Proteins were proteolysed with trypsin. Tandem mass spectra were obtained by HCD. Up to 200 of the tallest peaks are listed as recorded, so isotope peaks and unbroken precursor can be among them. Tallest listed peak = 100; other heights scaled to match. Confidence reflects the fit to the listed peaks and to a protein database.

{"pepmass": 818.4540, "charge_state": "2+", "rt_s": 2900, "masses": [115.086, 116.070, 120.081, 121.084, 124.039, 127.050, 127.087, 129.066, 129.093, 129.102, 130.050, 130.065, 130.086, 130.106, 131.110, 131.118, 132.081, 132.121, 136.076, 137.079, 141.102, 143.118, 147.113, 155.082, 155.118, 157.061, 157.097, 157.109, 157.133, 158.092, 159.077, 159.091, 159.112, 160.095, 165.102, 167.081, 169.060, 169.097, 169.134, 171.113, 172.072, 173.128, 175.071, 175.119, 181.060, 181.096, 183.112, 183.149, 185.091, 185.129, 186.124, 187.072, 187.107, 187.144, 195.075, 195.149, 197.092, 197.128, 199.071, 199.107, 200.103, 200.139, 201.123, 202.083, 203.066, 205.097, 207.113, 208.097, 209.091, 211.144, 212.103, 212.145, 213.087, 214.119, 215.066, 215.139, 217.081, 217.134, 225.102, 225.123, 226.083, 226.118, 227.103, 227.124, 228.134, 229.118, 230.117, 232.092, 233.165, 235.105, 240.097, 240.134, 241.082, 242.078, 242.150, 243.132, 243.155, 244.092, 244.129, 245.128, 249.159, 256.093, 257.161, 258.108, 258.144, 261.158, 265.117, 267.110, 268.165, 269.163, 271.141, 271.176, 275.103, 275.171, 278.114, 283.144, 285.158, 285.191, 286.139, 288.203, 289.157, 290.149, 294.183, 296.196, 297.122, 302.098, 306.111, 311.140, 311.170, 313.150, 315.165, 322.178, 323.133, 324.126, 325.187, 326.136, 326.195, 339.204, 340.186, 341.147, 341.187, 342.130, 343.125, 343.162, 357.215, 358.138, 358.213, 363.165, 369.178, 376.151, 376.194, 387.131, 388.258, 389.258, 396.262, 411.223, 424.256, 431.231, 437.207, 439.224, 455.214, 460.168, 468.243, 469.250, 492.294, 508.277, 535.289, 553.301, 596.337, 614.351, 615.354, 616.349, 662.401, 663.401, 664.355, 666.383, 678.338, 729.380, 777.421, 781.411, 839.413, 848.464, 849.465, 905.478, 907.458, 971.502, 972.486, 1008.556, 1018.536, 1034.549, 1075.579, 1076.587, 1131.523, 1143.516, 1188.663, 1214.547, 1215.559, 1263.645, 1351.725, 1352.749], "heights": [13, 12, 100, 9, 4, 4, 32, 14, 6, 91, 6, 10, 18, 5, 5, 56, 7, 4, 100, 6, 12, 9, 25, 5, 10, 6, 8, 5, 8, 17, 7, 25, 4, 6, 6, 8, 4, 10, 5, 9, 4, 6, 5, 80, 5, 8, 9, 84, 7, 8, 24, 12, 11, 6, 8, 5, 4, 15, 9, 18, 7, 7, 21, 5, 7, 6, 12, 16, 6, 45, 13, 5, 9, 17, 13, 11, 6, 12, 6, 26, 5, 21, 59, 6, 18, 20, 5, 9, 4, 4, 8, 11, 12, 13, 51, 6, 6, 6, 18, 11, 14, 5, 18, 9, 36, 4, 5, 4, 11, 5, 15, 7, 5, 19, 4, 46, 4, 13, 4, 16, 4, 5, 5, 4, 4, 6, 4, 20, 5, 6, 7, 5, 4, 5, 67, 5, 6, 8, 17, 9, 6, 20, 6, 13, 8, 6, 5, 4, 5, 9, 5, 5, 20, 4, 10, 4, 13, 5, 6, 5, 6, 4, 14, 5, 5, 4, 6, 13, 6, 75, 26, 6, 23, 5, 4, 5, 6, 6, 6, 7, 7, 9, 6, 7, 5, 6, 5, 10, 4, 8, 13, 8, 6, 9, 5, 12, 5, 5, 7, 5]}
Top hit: [Carbamyl]-IKYIGLSEASAATIR
Confidence: very weak, 20%
Other possibilities: IK[Carbamyl]YIGLSEASAATIR (very weak, 15%)
The fragments leave the site open.
Assigned peaks, assuming the first: 136.08 imm(Y), 129.10 a1, 175.12 y1, 158.09 y1-NH3, 288.20 y2, 553.30 b10(2+), 1075.58 y11, 285.19 b2, 268.17 b2-NH3, 157.10 b1, 1076.59 y11 iso1, 271.18 y2-NH3, 905.48 y9, 1351.73 y13, 137.08 imm(Y) iso1, 1188.66 y12, 431.23 b3-NH3, 157.11 y1-H2O